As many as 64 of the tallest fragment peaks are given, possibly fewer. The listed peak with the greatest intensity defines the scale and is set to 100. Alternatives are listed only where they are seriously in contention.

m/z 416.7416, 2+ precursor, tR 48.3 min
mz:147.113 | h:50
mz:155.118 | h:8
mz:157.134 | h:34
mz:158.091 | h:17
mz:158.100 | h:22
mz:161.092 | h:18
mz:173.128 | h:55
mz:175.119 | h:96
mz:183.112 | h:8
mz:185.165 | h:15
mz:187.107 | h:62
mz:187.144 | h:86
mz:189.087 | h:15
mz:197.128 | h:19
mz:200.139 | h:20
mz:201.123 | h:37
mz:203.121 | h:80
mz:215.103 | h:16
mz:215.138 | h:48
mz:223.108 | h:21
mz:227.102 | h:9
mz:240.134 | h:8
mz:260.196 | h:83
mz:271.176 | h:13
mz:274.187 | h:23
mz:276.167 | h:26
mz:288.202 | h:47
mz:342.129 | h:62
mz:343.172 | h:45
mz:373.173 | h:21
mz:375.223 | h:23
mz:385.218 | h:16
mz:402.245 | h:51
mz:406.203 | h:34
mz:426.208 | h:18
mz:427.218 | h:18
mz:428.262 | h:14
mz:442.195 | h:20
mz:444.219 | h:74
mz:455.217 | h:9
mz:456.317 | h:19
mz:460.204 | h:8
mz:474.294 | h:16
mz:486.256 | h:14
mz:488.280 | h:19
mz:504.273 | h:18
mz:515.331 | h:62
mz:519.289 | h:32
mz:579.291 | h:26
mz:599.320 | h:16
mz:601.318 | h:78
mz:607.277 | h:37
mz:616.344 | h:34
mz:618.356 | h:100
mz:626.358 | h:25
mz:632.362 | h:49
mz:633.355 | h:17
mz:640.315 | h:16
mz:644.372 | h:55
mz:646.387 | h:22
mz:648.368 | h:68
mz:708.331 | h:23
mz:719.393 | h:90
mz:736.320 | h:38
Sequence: LSGTVDIK
Confidence: 99%
Mass error: -1.8 ppm; Intensity explained: 19%; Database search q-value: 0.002
Peak labels: 147.113 is y(1); 173.128 is a(2); 183.112 is b(2)-H2O; 201.123 is b(2); 240.134 is b(3)-H2O; 260.196 is y(2); 375.223 is y(3); 474.294 is y(4); 632.362 is y(6); 719.393 is y(7)

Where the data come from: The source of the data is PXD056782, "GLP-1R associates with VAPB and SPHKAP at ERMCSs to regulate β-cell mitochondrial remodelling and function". The sample material stems from Rattus norvegicus. Recorded for this sample: material: beta cell line (insulinoma cells); extract: anti-FLAG co-immunoprecipitate, on-bead tryptic digest. Enzyme used for proteolysis: trypsin. Spectra from Q Exactive, fragmentation method HCD.